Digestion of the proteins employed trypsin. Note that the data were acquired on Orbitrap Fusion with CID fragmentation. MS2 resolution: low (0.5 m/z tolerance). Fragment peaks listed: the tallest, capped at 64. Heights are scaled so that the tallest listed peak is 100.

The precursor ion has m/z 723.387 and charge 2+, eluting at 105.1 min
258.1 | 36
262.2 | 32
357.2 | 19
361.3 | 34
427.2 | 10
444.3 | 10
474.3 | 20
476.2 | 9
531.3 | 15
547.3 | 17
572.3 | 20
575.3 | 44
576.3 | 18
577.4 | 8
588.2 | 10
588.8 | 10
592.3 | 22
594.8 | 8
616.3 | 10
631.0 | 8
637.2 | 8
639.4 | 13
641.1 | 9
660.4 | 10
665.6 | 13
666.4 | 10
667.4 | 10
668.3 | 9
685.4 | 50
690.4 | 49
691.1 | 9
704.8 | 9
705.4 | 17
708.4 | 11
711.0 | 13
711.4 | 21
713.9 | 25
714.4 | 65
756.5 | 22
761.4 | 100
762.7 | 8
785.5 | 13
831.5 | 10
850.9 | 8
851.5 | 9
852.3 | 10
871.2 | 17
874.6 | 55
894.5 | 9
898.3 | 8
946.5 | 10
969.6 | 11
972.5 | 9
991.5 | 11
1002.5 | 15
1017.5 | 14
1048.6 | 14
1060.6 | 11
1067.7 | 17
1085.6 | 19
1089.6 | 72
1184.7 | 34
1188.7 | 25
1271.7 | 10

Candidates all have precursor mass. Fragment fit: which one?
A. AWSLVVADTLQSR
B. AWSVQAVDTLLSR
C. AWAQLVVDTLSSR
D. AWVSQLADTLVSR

Option D, AWVSQLADTLVSR. Matched b and y fragment ions: 6 for A, 11 for B, 6 for C and 22 for D.

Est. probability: 0.99
Fragment matches:
b(2)	258.1
y(2)	262.2
b(3)	357.2
y(3)	361.3
b(4)	444.3
y(4)	474.3
b(5)	572.3
y(5)	575.3
y(5) iso1	576.3
b(6)-H2O	667.4
b(6)	685.4
y(6)	690.4
prec-H2O²⁺	714.4
b(7)	756.5
y(7)	761.4
y(8)	874.6
b(9)	972.5
y(9)	1002.5
b(10)-H2O	1067.7
b(10)	1085.6
y(10)	1089.6
b(11)	1184.7
y(11)	1188.7
b(12)	1271.7